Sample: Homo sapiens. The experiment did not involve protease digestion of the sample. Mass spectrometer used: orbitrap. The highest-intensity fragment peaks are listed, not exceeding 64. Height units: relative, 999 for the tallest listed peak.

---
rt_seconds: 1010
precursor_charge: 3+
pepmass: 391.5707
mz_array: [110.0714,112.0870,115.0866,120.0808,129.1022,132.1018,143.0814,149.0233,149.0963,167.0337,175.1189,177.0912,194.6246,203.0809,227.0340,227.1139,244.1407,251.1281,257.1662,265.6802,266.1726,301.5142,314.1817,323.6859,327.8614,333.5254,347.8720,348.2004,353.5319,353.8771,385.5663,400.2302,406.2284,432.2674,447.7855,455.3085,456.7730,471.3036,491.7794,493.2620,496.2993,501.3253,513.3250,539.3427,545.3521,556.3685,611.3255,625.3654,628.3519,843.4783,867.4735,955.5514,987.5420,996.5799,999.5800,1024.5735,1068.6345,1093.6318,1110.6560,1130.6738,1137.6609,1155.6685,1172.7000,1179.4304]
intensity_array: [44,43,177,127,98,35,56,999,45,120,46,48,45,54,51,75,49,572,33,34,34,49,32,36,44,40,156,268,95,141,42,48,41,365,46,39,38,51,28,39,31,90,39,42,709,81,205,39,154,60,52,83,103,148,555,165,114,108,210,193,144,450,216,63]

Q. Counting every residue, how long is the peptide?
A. Peptide length = 9 residues.

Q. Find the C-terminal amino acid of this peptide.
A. That is leucine or isoleucine (L/I).

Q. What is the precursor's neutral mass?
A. It is 1171.690 Da, since (m/z − 1.00728) × 3 gives that value.

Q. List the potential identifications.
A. SRLRDTRRL
Confidence: 0.99
Alternatives: n/a

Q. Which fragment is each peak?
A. 545.3521 (y_4) | 1172.7000 (parent) | 611.3255 (b_5-NH3) | 1024.5735 (b_8-NH3) | 628.3519 (b_5) | 1068.6345 (y_8-NH3) | 227.1139 (b_2-NH3) | 244.1407 (b_2) | 400.2302 (y_6-NH3^2) | 112.0870 (immonium R-NH3) | 385.5663 (parent-H2O^3) | 513.3250 (b_4) | 456.7730 (y_7-NH3^2) | 132.1018 (y_1) | 257.1662 (b_4^2) | 496.2993 (b_4-NH3)

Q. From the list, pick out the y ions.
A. y1 and y4.

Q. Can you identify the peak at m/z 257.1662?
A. The ion b_4^2 gives the peak at m/z 257.1662; it corresponds to the first 4 residues (SRLR), charge 2+.

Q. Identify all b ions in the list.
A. b2, b4 and b5.

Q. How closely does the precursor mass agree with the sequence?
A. Error in ppm: +0.4 (calculated m/z 391.5705).